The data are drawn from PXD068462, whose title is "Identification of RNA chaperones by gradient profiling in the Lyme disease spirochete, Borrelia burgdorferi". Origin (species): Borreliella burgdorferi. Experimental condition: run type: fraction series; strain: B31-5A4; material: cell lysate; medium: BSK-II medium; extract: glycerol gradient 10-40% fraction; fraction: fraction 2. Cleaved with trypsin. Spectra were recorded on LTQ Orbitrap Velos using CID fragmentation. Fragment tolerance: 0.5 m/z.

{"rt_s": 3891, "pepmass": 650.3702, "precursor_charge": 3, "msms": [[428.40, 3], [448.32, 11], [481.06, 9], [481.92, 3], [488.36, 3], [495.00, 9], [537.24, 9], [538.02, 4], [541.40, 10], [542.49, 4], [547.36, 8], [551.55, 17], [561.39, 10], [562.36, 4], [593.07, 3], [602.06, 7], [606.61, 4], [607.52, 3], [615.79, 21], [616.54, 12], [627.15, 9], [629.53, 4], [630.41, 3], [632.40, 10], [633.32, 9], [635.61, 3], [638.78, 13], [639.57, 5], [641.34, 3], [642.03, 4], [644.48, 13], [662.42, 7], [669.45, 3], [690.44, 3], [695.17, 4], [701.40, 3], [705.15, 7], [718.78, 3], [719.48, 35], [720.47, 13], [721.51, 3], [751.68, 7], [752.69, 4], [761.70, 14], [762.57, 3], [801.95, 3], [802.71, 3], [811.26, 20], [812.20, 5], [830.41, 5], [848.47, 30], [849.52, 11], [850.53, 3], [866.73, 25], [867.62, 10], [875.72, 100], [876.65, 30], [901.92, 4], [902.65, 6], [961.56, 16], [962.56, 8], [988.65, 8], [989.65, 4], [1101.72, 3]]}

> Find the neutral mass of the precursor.
M = (m/z − 1.00728) × 3 = 1948.089 Da.

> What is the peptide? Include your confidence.
AKEVLKGYVLEGTLTAEK [99%]

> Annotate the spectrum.
428.40 [b4], 448.32 [y4], 495.00 [b9²⁺], 541.40 [b5], 542.49 [b5 13C], 551.55 [b10²⁺], 561.39 [y5], 562.36 [y5 13C], 615.79 [b11²⁺], 627.15 [y17³⁺], 662.42 [y6], 669.45 [b6], 701.40 [y7-H2O], 719.48 [y7], 720.47 [y7 13C], 751.68 [b14²⁺], 761.70 [y14²⁺], 811.26 [y15²⁺], 848.47 [y8], 849.52 [y8 13C], 866.73 [y16-H2O²⁺], 875.72 [y16²⁺], 961.56 [y9], 962.56 [y9 13C], 988.65 [b9], 989.65 [b9 13C], 1101.72 [b10]

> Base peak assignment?
Ion: y16²⁺. m/z: 875.72. Corresponds to the last 16 residues (EVLKGYVLEGTLTAEK), charge 2+.

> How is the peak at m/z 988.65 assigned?
m/z 988.65 corresponds to b9, i.e. the first 9 residues (AKEVLKGYV), charge 1+.

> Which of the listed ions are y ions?
y4, y5, y6, y7, y8, y9, y14, y15, y16 and y17.

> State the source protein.
Outer surface protein A (ospA, P0CL66), residues 158 to 175.